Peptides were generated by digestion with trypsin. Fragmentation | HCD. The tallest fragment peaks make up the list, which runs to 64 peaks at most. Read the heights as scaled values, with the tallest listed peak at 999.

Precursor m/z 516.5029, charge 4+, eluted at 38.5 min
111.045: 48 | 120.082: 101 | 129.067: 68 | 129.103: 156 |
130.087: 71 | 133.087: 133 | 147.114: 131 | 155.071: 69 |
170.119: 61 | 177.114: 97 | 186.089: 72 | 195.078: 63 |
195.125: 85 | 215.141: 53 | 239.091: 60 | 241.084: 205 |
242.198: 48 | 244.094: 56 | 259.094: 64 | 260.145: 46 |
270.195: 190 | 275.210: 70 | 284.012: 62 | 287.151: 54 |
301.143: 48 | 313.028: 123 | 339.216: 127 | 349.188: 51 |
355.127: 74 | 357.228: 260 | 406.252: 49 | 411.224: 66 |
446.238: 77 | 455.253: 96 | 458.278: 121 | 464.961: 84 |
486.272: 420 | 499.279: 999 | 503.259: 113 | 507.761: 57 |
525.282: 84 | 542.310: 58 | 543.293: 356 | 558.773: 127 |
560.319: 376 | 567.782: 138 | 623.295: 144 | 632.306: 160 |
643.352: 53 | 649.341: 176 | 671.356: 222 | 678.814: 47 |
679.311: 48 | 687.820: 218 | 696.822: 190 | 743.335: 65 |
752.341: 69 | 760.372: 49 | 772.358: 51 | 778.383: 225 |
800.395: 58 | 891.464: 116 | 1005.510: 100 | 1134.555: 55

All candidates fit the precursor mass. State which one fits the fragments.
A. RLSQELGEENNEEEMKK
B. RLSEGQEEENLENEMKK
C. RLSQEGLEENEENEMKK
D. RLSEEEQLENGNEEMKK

B.

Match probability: 99%
Peak identities:
486.272	b(4)
543.293	b(5)
357.228	b(3)
778.383	y(6)
671.356	b(6)
687.820	y(11)-H2O++
241.084	internal EE-H2O
696.822	y(11)++
270.195	b(2)
649.341	y(5)
632.306	y(10)++
129.103	y(1)-H2O
623.295	y(10)-H2O++
567.782	y(9)++
147.114	y(1)
339.216	b(3)-H2O
558.773	y(9)-H2O++
458.278	a(4)
891.464	y(7)
503.259	y(8)++
1005.510	y(8)
525.282	b(5)-H2O
446.238	y(7)++
186.089	internal GQ
130.087	y(1)-NH3
275.210	y(2)
752.341	y(12)-NH3++
259.094	internal EE
800.395	b(7)
244.094	internal EN
1134.555	y(9)
760.372	y(6)-H2O
406.252	y(3)
242.198	a(2)
260.145	internal MK